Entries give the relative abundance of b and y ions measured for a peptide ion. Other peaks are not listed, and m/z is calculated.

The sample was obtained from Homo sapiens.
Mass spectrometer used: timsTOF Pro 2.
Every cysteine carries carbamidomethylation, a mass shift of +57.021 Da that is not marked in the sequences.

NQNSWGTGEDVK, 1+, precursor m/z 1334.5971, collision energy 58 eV
630.263|48 <b5>
648.320|40 <y6>
705.341|85 <y7>
788.332|100 <b7>
891.421|99 <y8>
974.396|64 <b9>
978.453|15 <y9>
1089.423|55 <b10>
1092.496|64 <y10>
1188.492|45 <b11>

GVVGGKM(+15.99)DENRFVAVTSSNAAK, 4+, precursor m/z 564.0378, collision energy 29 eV
289.187|48 <y3>
389.209|84 <y8(2+)>
403.230|98 <y4>
490.262|27 <y5>
498.303|34 <b6>
577.294|55 <y6>
625.846|43 <y12(2+)>
645.339|41 <b7>
653.814|35 <b12(2+)>
678.342|98 <y7>
682.868|27 <y13(2+)>
703.348|20 <b13(2+)>
738.867|100 <b14(2+)>
760.366|34 <b8>
777.410|49 <y8>
788.401|80 <b15(2+)>
838.925|30 <b16(2+)>
848.447|24 <y9>
878.420|52 <y16(2+)>
889.408|37 <b9>
970.978|28 <y18(2+)>

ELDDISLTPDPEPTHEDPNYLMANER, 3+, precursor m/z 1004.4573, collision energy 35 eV
243.134|58 <b2>
358.161|45 <b3>
473.188|50 <b4>
586.272|45 <b5>
620.282|28 <y5>
673.304|40 <b6>
733.366|13 <y6>
786.388|55 <b7>
843.881|97 <y14(2+)>
887.436|60 <b8>
895.410|53 <b16(2+)>
952.923|16 <b17(2+)>
956.928|55 <y16(2+)>
1010.472|40 <y8>
1014.442|36 <y17(2+)>
1058.471|8 <b19(2+)>
1062.968|100 <y18(2+)>
1099.515|61 <b10>
1107.525|20 <y9>
1113.492|48 <y19(2+)>
1170.034|45 <y20(2+)>
1213.550|43 <y21(2+)>
1270.092|31 <y22(2+)>
1325.611|7 <b12>
1327.606|19 <y23(2+)>
1385.119|50 <y24(2+)>

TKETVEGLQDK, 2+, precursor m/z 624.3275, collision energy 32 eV
230.150|51 <b2>
359.193|57 <b3>
390.198|63 <y3>
460.240|61 <b4>
503.282|91 <y4>
559.309|59 <b5>
560.304|100 <y5>
688.351|33 <b6>
689.346|43 <y6>
745.373|39 <b7>
788.415|30 <y7>
858.457|39 <b8>
889.463|64 <y8>
986.515|27 <b9>
1018.505|63 <y9>
1101.542|9 <b10>
1146.600|20 <y10>